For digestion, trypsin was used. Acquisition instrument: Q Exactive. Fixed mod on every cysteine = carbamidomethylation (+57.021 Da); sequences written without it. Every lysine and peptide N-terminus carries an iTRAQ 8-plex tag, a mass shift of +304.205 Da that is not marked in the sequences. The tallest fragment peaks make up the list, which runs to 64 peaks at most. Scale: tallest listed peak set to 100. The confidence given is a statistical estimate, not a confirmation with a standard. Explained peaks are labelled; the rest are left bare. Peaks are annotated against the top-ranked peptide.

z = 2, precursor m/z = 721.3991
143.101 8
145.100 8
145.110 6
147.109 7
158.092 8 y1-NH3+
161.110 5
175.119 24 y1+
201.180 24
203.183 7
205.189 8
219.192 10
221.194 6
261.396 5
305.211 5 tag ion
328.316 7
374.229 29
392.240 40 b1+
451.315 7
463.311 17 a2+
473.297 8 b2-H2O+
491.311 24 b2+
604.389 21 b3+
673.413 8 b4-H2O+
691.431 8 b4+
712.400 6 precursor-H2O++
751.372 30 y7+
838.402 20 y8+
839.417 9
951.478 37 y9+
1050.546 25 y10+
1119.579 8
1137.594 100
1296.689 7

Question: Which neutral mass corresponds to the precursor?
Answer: From (m/z − 1.00728) × 2 we get 1440.784 Da.

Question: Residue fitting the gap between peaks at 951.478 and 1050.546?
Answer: The separation is 99.068, consistent with valine (V) at residue mass 99.068.

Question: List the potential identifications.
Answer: {"SVLSPSFTSGR": "high"}

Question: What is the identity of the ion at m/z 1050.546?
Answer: Identity of m/z 1050.546: y10+ - the last 10 residues (VLSPSFTSGR), charge 1+.

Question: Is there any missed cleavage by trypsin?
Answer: The peptide contains none.

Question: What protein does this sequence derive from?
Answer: Cytochrome P450 3A (E3VRD3), residues 131 to 141.